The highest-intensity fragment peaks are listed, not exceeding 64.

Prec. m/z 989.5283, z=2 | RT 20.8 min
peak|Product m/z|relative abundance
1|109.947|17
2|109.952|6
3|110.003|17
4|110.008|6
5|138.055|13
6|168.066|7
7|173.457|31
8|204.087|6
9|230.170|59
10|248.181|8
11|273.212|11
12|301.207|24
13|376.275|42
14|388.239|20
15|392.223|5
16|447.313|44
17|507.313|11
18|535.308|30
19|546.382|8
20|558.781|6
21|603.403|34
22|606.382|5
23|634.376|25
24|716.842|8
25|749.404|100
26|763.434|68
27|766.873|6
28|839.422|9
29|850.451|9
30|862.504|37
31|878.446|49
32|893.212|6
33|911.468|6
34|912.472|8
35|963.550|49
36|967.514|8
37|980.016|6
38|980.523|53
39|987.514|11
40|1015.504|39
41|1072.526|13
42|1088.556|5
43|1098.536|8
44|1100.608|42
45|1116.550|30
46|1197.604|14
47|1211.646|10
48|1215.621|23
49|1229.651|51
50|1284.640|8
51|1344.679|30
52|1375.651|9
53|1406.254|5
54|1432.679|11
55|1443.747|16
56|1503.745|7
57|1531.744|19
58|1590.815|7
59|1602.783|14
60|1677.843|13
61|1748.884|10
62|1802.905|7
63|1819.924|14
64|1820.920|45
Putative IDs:
  (+229.16)-ASFVDEHTVC(+57.02)GVAK(+229.16)	99%
Calculated mass: 1977.0395 Da
Matched intensity: 80%
Cleavages seen: 13 of 13
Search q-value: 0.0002
Residues whose order the peaks leave open: none
Peak annotations: {"y1": 376.275, "y2": 447.313, "y3": 546.382, "y4": 603.403, "y5": 763.434, "y6": 862.504, "y7": 963.550, "y8": 1100.608, "y9": 1229.651, "y10": 1344.679, "y11": 1443.747, "y12": 1590.815, "y13": 1677.843, "y13^2": 839.422, "b1": 301.207, "b2": 388.239, "b3": 535.308, "b4": 634.376, "b5": 749.404, "b6": 878.446, "b7": 1015.504, "b8": 1116.550, "b8^2": 558.781, "b9": 1215.621, "b10": 1375.651, "b11": 1432.679, "b11^2": 716.842, "b12": 1531.744, "b13": 1602.783, "y9-18": 1211.646, "b8-18": 1098.536, "b9-18": 1197.604, "a1": 273.212, "a3": 507.313, "a4": 606.382, "a6": 850.451, "a7": 987.514, "a8": 1088.556, "a12": 1503.745, "precursor-18^2": 980.523, "whole tag": 230.170}

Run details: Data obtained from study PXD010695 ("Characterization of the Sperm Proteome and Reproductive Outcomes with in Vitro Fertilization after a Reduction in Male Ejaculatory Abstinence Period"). The biological material was derived from Homo sapiens. Experimental condition: material: sperm from semen; clinical group: normal. Digestion: trypsin. Spectra were recorded on Orbitrap Fusion using HCD fragmentation.